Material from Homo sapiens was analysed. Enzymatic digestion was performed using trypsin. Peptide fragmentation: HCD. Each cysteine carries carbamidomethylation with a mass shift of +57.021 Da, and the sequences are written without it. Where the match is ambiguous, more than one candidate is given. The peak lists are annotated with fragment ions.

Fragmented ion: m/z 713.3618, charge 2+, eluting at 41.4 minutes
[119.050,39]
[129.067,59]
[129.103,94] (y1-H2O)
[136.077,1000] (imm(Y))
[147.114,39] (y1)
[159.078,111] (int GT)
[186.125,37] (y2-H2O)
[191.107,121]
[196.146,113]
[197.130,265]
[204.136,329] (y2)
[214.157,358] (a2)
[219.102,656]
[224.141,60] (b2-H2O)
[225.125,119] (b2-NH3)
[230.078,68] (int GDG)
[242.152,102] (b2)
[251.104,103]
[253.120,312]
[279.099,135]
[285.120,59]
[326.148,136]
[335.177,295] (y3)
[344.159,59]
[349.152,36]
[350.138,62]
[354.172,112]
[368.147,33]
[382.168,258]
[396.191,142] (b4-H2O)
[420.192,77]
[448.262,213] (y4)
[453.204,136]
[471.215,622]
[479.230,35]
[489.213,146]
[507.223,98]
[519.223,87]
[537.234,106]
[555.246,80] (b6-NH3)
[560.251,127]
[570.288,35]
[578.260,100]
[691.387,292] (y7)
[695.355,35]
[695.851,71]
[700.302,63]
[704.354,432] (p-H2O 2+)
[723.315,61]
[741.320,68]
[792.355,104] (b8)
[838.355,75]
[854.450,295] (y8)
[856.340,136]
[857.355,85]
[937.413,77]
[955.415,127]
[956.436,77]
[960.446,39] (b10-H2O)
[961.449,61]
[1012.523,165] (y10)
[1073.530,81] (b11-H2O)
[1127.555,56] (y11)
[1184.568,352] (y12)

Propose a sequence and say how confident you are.
QLGDGTYGSVLMGK
Probability: 99%

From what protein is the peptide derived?
Serine/threonine-protein kinase MAK (MAK, P20794), residues 9 to 22.

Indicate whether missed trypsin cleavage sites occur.
No site was missed.

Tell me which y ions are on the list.
y1, y2, y3, y4, y7, y8, y10, y11 and y12.

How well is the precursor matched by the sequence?
The computed m/z is 713.3558; the error is therefore +8.5 ppm.